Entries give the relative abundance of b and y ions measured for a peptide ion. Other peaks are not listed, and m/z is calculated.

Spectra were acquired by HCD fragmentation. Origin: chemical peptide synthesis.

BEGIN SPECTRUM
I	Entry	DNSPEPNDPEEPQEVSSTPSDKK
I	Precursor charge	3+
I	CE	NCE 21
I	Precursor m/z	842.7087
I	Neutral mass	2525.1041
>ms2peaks
992.461: 100 <y18++>;
1105.508: 89 <y20++>;
230.077: 42 <b2+>;
829.399: 39 <y15++>;
317.109: 38 <b3+>;
543.205: 19 <b5+>;
651.830: 19 <y12++>;
1149.024: 10 <y21++>;
1056.982: 8 <y19++>;
849.431: 8 <y8+>;
574.320: 6 <y5+>;
886.913: 5 <y16++>;
869.327: 5 <b8+>;
275.208: 4 <y2+>;
716.352: 4 <y13++>;
1224.465: 3 <b11+>;
948.500: 3 <y9+>;
425.219: 3 <y8++>;
474.753: 2 <y9++>;
414.162: 2 <b4+>;
762.399: 2 <y7+>;
640.257: 2 <b6+>;
1302.654: 2 <y12+>;
943.934: 2 <y17++>;
1657.792: 2 <y15+>;
754.300: 2 <b7+>;
539.275: 2 <y10++>;
675.367: 1 <y6+>;
603.304: 1 <y11++>
END SPECTRUM

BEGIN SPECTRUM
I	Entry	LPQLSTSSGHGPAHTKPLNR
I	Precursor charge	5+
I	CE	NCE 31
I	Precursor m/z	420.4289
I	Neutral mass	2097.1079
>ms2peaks
499.299: 100 <y4+>;
545.809: 31 <y10++>;
339.203: 28 <b3+>;
486.924: 19 <y14+++>;
627.394: 18 <y5+>;
728.441: 18 <y6+>;
175.119: 12 <y1+>;
250.153: 12 <y4++>;
686.366: 11 <y13++>;
457.913: 11 <y13+++>;
211.144: 11 <b2+>;
409.895: 10 <y11+++>;
614.339: 9 <y11++>;
517.299: 9 <y9++>;
433.254: 8 <y7++>;
642.850: 7 <y12++>;
520.606: 7 <y15+++>;
428.902: 7 <y12+++>;
452.287: 7 <b4+>;
289.162: 6 <y2+>;
402.246: 6 <y3+>;
729.882: 5 <y14++>;
468.772: 5 <y8++>;
364.209: 5 <y10+++>;
364.724: 4 <y6++>;
539.319: 3 <b5+>;
549.617: 3 <y16+++>;
865.500: 3 <y7+>;
823.922: 3 <y16++>;
491.248: 3 <b15+++>;
1090.612: 2 <y10+>;
780.406: 2 <y15++>;
314.200: 2 <y5++>
END SPECTRUM

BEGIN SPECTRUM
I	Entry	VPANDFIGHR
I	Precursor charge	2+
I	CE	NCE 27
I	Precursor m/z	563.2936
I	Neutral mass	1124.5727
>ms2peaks
513.759: 100 <y9++>;
929.459: 11 <y8+>;
858.422: 6 <y7+>;
369.199: 5 <y3+>;
629.352: 5 <y5+>;
197.128: 5 <b2+>;
465.233: 4 <y8++>;
1026.512: 3 <y9+>;
744.379: 3 <y6+>;
482.283: 3 <y4+>;
175.119: 2 <y1+>;
497.235: 2 <b5+>;
268.166: 2 <b3+>;
429.714: 2 <y7++>;
382.208: 1 <b4+>;
312.178: 1 <y2+>;
951.468: 1 <b9+>;
757.388: 1 <b7+>;
644.304: 1 <b6+>;
814.409: 1 <b8+>;
372.693: 1 <y6++>
END SPECTRUM

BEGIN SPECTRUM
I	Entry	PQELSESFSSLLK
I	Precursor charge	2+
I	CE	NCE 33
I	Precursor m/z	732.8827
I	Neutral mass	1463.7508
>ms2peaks
226.119: 100 <b2+>;
355.161: 67 <b3+>;
1239.647: 49 <y11+>;
997.520: 46 <y9+>;
147.113: 45 <y1+>;
781.445: 28 <y7+>;
260.197: 26 <y2+>;
1110.604: 24 <y10+>;
468.245: 21 <b4+>;
910.488: 17 <y8+>;
771.352: 15 <b7+>;
460.313: 15 <y4+>;
1205.568: 12 <b11+>;
1367.705: 11 <y12+>;
547.345: 10 <y5+>;
684.356: 8 <y12++>;
694.413: 8 <y6+>;
373.281: 7 <y3+>
END SPECTRUM

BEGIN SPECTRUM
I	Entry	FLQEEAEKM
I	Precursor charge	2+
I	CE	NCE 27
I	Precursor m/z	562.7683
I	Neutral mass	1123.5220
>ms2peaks
864.377: 100 <y7+>;
736.318: 40 <y6+>;
261.160: 37 <b2+>;
977.461: 18 <y8+>;
278.153: 18 <y2+>;
607.276: 14 <y5+>;
432.692: 14 <y7++>;
478.233: 13 <y4+>;
389.218: 10 <b3+>;
489.234: 10 <y8++>;
150.058: 8 <y1+>;
407.196: 7 <y3+>;
518.261: 5 <b4+>;
647.304: 3 <b5+>;
975.478: 2 <b8+>;
488.243: 1 <b8++>
END SPECTRUM

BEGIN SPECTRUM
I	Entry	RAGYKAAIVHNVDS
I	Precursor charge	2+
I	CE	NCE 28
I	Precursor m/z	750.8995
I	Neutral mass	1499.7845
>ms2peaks
640.865: 100 <b12++>;
698.378: 94 <b13++>;
591.331: 76 <b11++>;
534.309: 37 <b10++>;
930.552: 30 <b9+>;
571.247: 28 <y5+>;
831.484: 15 <b8+>;
1067.611: 11 <b10+>;
670.315: 11 <y6+>;
718.399: 4 <b7+>;
576.325: 4 <b5+>;
434.188: 4 <y4+>;
925.474: 3 <y9+>;
647.362: 3 <b6+>;
783.400: 2 <y7+>;
448.230: 2 <b4+>
END SPECTRUM